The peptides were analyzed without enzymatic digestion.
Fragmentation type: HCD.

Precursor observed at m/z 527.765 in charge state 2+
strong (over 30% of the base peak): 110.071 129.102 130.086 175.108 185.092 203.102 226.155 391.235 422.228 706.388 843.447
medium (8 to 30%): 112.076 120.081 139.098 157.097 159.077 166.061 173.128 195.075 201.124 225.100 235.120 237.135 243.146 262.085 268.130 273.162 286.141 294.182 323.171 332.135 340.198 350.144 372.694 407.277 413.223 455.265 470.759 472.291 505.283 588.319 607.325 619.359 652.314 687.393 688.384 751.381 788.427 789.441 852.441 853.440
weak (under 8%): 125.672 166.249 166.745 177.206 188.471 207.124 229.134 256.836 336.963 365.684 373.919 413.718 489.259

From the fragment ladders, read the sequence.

The precursor, m/z 527.765 with charge state 2+, has neutral mass 1053.515 Da.

The y series goes from the C-terminus, and its starting value is water plus a proton (19.018):
y2 294.182: +275.164 = tentatively F + K, order unknown
y3 391.235: +97.053 = P
y4 505.283: +114.048 = N
y5 652.314: +147.031 = M(+15.99)
y6 751.381: +99.067 = V
y7 852.441: +101.060 = T
Going from the last y ion to the whole peptide (MH+): 202.08 = tentatively A + M, or C + V, or T + T, order unknown

The steps fix {202.08}TVM[+15.9949]NP{275.164}, where a mass stands for residues that they leave open.

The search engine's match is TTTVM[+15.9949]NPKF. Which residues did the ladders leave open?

TT accounts for the 202.08 gap (calc. 202.095).
KF accounts for the 275.164 gap (calc. 275.163).
The whole peptide comes to 1053.516 Da, against 1053.515 measured.

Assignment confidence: 99%
Peak identities: y2 at 294.182, y3 at 391.235, y4 at 505.283, y5 at 652.314, y6 at 751.381, y7 at 852.441, b2 at 203.102, y5-64 at 588.319, y7-64 at 788.427, b2-18 at 185.092, b3-18 at 286.141, a2 at 175.108, int. NPK at 340.198, Imm-F at 120.081